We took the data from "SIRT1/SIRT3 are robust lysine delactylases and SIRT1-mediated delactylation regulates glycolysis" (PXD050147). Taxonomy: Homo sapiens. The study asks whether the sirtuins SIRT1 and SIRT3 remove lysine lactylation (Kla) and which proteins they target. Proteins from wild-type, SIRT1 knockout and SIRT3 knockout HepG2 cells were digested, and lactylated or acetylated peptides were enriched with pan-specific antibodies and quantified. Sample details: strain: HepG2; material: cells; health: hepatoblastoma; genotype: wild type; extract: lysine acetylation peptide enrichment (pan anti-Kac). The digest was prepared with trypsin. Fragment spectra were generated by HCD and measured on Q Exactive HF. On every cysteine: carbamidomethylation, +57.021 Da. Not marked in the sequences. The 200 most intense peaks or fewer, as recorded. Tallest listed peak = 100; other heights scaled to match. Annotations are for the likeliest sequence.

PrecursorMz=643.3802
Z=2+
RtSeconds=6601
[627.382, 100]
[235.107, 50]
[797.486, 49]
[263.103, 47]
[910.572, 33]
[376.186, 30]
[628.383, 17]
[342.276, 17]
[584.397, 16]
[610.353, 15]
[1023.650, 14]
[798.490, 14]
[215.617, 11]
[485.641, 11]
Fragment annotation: 627.382 is y5; 797.486 is y6; 910.572 is y7; 1023.650 is y8; 263.103 is b2; 376.186 is b3; 610.353 is y5-NH3; 235.107 is a2; 628.383 is y5 isotope; 798.490 is y6 isotope
Assignment: DFLLK[+42.0106]PELLR
Match confidence: 90%
PTMs: acetylation on K5
Formula: C61H100N14O16
Intensity explained: 87%
Cleavages seen: 4 of 9
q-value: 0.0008
Observed mass: 1284.746 Da
Order not shown by the fragments: D1-F2, P6-R10